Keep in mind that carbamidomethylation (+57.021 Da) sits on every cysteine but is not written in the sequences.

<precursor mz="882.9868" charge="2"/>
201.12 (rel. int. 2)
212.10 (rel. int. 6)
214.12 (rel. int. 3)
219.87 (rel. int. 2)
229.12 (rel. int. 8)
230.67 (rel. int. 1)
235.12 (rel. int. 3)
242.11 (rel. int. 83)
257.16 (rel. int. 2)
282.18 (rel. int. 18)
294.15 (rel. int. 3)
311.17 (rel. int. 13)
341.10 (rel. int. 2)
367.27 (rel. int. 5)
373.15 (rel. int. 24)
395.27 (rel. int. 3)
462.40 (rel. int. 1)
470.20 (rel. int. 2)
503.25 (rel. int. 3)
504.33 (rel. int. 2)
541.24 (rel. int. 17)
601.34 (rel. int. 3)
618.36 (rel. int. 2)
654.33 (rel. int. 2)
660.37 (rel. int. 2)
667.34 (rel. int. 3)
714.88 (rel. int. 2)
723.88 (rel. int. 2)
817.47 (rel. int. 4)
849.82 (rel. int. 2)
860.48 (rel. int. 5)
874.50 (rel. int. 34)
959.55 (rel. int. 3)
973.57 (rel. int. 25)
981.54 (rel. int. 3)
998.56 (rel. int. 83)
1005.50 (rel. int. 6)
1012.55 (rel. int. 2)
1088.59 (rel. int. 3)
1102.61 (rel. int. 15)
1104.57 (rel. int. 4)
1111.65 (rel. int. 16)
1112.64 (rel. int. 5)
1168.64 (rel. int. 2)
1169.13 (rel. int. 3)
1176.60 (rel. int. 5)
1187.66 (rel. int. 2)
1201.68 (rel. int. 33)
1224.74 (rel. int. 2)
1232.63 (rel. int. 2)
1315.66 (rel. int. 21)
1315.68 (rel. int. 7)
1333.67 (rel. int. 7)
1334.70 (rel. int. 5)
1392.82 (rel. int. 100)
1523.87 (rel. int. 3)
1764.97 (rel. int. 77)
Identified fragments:
  998.56 y8
  1111.65 y9
  1224.74 y10
  1392.82 y12
  1523.87 y13
  242.11 b2
  373.15 b3
  470.20 b4
  541.24 b5
  654.33 b6
  981.54 y8-NH3
  817.47 y14-H2O++
  1104.57 b10-NH3
  214.12 a2
  1764.97 precursor
  201.12 int EV-CO
  229.12 int EV
  282.18 int PAL
  395.27 int PALI
Peptide matches:
1. (ac)-AQMPALIPKEVEIQR, fairly confident
Molecular formula: C78H133N21O23S
Calculated monoisotopic mass: 1763.9604 Da
Error: -0.8 ppm
Share of listed intensity explained: 65%
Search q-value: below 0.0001
Observed mass: 1763.959 Da
Order taken from the database: A1-Q2, P8-R15

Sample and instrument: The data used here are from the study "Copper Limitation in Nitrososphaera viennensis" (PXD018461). Taxonomy: Nitrososphaera viennensis EN76. The enzyme used for digestion was trypsin. Acquired on Q Exactive Plus. Multiply charged fragments may be listed at their singly charged m/z, since the data were charge-deconvoluted.